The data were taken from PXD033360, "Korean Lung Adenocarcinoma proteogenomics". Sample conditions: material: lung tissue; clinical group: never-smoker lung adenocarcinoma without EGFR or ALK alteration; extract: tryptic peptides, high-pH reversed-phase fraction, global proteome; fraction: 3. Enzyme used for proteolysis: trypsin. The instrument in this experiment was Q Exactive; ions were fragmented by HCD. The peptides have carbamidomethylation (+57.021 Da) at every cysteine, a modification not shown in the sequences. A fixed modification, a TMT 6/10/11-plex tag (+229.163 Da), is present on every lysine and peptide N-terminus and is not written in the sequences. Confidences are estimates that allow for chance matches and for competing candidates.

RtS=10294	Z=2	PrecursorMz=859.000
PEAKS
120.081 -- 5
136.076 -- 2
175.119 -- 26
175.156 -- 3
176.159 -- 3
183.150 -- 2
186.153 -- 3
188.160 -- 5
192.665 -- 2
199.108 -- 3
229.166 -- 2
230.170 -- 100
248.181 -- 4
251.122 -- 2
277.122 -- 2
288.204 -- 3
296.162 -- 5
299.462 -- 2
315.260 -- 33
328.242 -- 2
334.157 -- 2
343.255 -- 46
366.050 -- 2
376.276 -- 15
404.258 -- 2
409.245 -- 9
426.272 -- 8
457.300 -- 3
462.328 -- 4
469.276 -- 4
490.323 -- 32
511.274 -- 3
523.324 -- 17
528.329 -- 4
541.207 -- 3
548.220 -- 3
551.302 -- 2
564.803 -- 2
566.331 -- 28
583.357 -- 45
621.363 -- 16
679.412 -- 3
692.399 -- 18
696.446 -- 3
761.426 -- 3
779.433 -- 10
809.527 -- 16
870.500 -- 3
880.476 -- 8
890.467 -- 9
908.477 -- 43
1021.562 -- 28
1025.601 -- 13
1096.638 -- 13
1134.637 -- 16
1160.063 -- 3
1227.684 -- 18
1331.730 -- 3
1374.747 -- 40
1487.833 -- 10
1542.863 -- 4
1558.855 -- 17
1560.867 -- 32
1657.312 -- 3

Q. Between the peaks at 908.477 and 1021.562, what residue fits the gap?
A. With a residue mass of 113.084, leucine or isoleucine (L/I) matches the gap of 113.085.

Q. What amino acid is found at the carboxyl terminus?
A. The residue is arginine (R).

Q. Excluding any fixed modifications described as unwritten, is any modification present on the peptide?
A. No modifications to list.

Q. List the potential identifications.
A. IFMASEILPPTLR
Estimated confidence: 0.99

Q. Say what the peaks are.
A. y1 at 175.119, y2 at 288.204, y5 at 583.357, y6 at 696.446, y7 at 809.527, y9 at 1025.601, y10 at 1096.638, y11 at 1227.684, y12 at 1374.747, b1 at 343.255, b2 at 490.323, b3 at 621.363, b4 at 692.399, b5 at 779.433, b6 at 908.477, b7 at 1021.562, b8 at 1134.637, y4-NH3 at 469.276, y5-NH3 at 566.331, y6-NH3 at 679.412, b5-H2O at 761.426, b6-H2O at 890.467, a1 at 315.260, a2 at 462.328, a6 at 880.476, int PT at 199.108, int PPT at 296.162, int LPPT at 409.245, immonium F at 120.081, intact tag at 230.170